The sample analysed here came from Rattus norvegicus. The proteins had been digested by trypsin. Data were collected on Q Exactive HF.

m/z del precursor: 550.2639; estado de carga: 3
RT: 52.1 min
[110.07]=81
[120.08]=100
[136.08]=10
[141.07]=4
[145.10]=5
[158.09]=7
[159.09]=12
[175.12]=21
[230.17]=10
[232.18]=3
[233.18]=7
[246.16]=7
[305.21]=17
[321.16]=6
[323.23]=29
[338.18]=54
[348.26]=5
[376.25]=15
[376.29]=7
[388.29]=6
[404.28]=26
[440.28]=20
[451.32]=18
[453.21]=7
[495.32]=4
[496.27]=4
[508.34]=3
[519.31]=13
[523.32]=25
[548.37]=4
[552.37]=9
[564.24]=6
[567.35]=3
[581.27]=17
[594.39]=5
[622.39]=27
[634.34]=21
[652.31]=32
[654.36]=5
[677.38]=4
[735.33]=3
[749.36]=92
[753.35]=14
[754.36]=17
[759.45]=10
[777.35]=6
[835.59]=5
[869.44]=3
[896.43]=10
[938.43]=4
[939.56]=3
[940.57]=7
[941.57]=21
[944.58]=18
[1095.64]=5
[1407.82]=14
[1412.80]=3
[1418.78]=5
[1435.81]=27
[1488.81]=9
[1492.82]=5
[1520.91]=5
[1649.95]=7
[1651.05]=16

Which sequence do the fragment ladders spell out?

Neutral mass 1647.770 Da (precursor m/z 550.2639, 3+).

y ladder as read from the C-terminus, with water plus a proton (19.018) as the base:
y1 175.12: +156.10 = R
y2 338.18: +163.06 = Y
y3 453.21: +115.03 = D
y4 581.27: +128.06 = Q
y5 652.31: +71.04 = A
y6 753.35: +101.04 = T
From the last y ion to the whole peptide (MH+): 895.43 = an unresolved gap

b series, reading in from the N-terminus, initial value a proton (1.007):
b1 404.28: +403.27 = V with the terminal +304.21
b2 519.31: +115.03 = D
b3 634.34: +115.03 = D
b4 749.36: +115.02 = D
b5 896.43: +147.07 = F

The matching sequence is (+304.21)-VDDDFTAQDYR, which has a calculated mass of 1647.770 Da.

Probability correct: 99%
Annotation: immonium F 120.08, immonium Y 136.08, y1-NH3 158.09, y1 175.12, tag ion 305.21, y2-NH3 321.16, y2 338.18, a1 376.29, b1 404.28, y3 453.21, b2 519.31, y4-NH3 564.24, y4 581.27, b3 634.34, y5 652.31, b4 749.36, y6 753.35, b5 896.43